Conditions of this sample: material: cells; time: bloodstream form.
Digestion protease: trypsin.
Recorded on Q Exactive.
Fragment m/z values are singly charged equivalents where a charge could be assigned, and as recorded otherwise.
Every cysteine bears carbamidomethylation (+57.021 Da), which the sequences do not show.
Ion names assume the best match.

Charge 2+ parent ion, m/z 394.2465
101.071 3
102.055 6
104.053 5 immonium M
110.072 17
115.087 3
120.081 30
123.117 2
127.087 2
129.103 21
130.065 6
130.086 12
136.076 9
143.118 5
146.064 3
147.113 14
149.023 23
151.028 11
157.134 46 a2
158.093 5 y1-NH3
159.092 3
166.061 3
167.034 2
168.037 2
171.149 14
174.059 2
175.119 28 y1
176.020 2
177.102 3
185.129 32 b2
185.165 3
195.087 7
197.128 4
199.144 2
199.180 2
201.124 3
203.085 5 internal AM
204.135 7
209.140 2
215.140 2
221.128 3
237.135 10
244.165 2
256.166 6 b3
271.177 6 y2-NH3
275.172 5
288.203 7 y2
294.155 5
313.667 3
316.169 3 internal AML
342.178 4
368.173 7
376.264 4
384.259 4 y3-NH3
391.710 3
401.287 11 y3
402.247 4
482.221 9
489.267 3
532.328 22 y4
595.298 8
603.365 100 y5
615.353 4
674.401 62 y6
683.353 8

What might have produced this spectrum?
LAAMLIR
ID confidence: probable